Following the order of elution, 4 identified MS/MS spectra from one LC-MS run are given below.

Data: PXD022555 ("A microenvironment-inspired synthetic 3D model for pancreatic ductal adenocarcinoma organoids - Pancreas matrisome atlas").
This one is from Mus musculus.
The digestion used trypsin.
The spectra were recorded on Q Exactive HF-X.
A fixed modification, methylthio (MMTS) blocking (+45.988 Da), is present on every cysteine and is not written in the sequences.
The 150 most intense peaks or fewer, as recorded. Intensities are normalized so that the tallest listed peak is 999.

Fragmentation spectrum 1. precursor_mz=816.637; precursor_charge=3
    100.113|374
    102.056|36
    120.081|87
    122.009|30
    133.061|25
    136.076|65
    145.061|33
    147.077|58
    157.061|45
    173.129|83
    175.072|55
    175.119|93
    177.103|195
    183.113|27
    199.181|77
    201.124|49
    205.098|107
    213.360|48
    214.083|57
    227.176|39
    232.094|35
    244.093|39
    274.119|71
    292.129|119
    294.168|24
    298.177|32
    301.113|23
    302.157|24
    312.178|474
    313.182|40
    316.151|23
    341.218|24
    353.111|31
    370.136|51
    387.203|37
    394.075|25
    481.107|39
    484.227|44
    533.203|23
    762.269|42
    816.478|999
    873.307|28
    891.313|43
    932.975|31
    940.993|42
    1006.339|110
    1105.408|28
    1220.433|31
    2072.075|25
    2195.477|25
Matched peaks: 102.056 -> imm(E); 120.081 -> imm(F); 145.061 -> int SG; 173.129 -> int SL-CO; 175.119 -> y1; 177.103 -> a2; 183.113 -> int SL-H2O; 201.124 -> int SL; 205.098 -> b2; 244.093 -> int DQ; 274.119 -> b3-H2O; 292.129 -> b3; 294.168 -> y2-H2O; 312.178 -> y2; 313.182 -> y2 isotope; 316.151 -> int SLD; 387.203 -> b4-H2O; 394.075 -> int CED; 481.107 -> int SCED; 484.227 -> y4; 762.269 -> y6; 873.307 -> y7-H2O; 891.313 -> y7; 1006.339 -> y8; 1105.408 -> y9; 1220.433 -> y10
Top hit: GFSLDQSGASCEDVDECEGN(+0.98)HR - 90%
PTMs: deamidation on N20
Theoretical neutral mass: 2446.8770 Da
Protein: Fibrillin-1 (Fbn1, Q61554)

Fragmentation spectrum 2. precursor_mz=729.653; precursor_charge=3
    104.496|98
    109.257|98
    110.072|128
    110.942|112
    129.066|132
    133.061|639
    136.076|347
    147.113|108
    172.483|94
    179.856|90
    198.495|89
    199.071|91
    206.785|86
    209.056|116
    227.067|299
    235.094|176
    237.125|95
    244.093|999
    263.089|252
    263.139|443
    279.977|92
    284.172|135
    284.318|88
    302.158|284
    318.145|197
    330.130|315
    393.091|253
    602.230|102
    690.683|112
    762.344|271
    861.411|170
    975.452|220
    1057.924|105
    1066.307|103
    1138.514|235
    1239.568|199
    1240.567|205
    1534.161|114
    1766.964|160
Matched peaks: 110.072 -> imm(H); 136.076 -> imm(Y); 147.113 -> y1; 227.067 -> b2-NH3; 235.094 -> int CI-CO; 244.093 -> b2; 263.089 -> int CI; 284.172 -> y2; 330.130 -> int VDD; 393.091 -> b3; 762.344 -> y6; 861.411 -> y7; 975.452 -> y8; 1138.514 -> y9; 1239.568 -> y10; 1240.567 -> y10 isotope
Top hit: DQCIVDDITYNVN(+0.98)DTFHK - 90%
PTMs: deamidation on N13
Theoretical neutral mass: 2185.9296 Da
Protein: Fibronectin (Fn1, P11276)

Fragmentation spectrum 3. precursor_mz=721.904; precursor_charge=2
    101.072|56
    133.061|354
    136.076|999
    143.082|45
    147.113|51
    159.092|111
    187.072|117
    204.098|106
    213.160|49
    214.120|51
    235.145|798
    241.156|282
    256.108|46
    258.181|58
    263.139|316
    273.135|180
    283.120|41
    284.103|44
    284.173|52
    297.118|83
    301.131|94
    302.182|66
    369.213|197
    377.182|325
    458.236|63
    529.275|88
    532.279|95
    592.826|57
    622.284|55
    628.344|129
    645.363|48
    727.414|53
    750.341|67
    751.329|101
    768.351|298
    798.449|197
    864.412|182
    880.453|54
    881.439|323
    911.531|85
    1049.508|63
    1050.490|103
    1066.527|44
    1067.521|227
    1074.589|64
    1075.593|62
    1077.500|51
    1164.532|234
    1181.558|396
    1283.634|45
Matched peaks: 101.072 -> imm(Q); 136.076 -> imm(Y); 147.113 -> y1; 213.160 -> a2; 241.156 -> b2; 284.173 -> y2; 369.213 -> b3; 458.236 -> y4; 529.275 -> y5; 532.279 -> b4; 592.826 -> y11-H2O²⁺; 628.344 -> y6; 645.363 -> b5; 727.414 -> y7; 798.449 -> y8; 911.531 -> y9; 1074.589 -> y10; 1075.593 -> y10 isotope
Top hit: (+27.99)-VIQYLAVVASSHK - 85%
PTMs: formylation on the N-terminus
Theoretical neutral mass: 1441.7929 Da
Protein: Myosin-11 (Myh11, O08638)

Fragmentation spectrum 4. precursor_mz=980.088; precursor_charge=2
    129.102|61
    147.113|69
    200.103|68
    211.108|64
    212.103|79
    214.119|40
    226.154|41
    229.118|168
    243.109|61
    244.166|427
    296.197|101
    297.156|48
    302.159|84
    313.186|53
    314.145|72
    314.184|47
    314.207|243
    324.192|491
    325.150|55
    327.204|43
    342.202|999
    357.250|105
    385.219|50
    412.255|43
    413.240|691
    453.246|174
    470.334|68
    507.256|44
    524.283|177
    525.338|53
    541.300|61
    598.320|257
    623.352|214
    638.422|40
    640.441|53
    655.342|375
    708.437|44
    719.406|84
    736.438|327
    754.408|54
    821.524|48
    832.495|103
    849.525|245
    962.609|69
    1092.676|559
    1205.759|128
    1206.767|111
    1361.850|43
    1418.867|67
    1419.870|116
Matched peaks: 129.102 -> y1-H2O; 147.113 -> y1; 200.103 -> int AQ; 211.108 -> b2-H2O; 212.103 -> int PN; 214.119 -> int GGV; 226.154 -> y2-H2O; 229.118 -> b2; 243.109 -> int QGG; 244.166 -> y2; 313.186 -> int IAQ; 314.145 -> int AQGG; 314.207 -> a3; 324.192 -> b3-H2O; 327.204 -> int GGVL; 342.202 -> b3; 357.250 -> y3; 412.255 -> int IQAV; 413.240 -> b4; 453.246 -> int PNIQ; 470.334 -> y4; 524.283 -> int PNIQA; 541.300 -> b5; 598.320 -> b6; 623.352 -> int PNIQAV; 640.441 -> y6; 655.342 -> b7; 754.408 -> b8; 1092.676 -> y10; 1205.759 -> y11; 1206.767 -> y11 isotope; 1361.850 -> y13; 1418.867 -> y14
Top hit: (+27.99)-VTIAQGGVLPNIQAVLLPK - 90%
PTMs: formylation on the N-terminus
Theoretical neutral mass: 1958.1564 Da